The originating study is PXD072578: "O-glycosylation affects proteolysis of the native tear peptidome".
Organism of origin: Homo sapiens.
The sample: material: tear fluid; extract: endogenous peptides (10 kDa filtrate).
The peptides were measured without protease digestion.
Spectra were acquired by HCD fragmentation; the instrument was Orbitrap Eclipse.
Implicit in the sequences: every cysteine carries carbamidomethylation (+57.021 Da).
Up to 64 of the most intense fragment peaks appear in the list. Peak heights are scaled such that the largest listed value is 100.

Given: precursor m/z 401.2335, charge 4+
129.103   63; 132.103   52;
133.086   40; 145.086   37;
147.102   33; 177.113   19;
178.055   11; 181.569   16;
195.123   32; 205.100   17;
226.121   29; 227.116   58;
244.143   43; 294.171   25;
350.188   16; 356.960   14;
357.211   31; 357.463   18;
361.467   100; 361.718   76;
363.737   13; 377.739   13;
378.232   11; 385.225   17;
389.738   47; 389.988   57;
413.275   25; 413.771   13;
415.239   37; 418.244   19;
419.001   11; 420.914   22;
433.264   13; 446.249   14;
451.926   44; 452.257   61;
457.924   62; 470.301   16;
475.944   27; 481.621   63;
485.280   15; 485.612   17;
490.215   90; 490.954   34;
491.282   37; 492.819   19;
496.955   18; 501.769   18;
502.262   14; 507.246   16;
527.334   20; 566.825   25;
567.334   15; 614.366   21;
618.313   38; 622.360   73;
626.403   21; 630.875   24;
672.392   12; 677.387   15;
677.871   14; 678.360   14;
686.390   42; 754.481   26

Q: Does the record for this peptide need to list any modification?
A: The answer is no.

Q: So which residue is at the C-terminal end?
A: L/I, leucine or isoleucine.

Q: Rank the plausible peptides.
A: SRMDKVERLKQVL
Assignment confidence: 0.99

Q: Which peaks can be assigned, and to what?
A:
  490.215 b4
  622.360 b10++
  457.924 b11+++
  227.116 b2-NH3
  132.103 y1
  244.143 b2
  686.390 b11++
  618.313 b5
  415.239 b10+++
  490.954 b12+++
  614.366 y10++
  527.334 int(ERLK)
  492.819 y8++
  501.769 b8++
  385.225 int(VER)
  470.301 y4-NH3
  350.188 b6-H2O++
  677.387 b11-H2O++
  677.871 b11-NH3++

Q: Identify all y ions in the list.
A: y1, y8 and y10.

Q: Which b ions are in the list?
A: b2, b4, b5, b8, b10, b11 and b12.

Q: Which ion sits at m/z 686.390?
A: The peak at m/z 686.390 comes from b11++, that is, the first 11 residues (SRMDKVERLKQ), charge 2+.